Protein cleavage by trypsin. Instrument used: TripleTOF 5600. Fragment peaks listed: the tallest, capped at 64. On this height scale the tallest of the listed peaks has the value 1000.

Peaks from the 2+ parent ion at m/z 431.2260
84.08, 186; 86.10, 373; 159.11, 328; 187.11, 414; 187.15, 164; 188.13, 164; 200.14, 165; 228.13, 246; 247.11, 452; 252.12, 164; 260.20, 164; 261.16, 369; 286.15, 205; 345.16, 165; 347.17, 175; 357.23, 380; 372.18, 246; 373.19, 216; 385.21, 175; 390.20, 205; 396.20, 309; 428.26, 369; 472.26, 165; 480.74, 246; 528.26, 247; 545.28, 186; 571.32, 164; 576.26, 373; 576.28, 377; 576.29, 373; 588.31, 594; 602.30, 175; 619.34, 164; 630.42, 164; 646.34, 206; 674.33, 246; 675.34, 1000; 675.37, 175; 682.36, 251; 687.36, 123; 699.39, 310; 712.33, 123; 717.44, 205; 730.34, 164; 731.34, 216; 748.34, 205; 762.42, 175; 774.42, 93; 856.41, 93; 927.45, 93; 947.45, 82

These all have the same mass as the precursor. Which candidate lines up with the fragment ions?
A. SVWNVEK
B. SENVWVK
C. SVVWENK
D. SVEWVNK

Option C.

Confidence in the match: very strong
Explained peaks: 261.16 -> y2; 390.20 -> y3; 576.28 -> y4; 675.34 -> y5; 774.42 -> y6; 187.11 -> b2; 472.26 -> b4; 372.18 -> y3-H2O; 159.11 -> a2; 84.08 -> imm(K-NH3)